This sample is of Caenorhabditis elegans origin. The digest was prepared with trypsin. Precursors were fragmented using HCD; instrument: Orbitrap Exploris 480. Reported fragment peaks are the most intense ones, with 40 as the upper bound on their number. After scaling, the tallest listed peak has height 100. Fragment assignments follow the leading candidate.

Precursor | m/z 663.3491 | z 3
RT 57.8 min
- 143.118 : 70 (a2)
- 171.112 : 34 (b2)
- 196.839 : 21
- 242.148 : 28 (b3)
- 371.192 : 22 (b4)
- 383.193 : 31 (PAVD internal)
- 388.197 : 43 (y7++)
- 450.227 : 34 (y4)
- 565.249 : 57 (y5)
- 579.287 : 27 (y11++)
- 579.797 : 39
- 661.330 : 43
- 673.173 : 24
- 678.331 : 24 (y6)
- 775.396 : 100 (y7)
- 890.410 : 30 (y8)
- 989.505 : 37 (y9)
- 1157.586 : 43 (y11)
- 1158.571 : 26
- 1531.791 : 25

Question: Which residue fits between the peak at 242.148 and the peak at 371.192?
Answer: With a residue mass of 129.043, glutamate (E) matches the gap of 129.044.

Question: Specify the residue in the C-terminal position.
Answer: R, arginine.

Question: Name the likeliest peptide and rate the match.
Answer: GIAELAIYPAVDPLDSTSR (confidence 0.99)

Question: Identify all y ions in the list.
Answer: y4, y5, y6, y7, y8, y9 and y11.

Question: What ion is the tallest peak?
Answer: mz=775.396; ion=y7; description=the last 7 residues (PLDSTSR), charge 1+

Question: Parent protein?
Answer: ATP synthase subunit beta, mitochondrial (atp-2, P46561), residues 397 to 415.

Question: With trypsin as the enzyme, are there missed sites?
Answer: None present.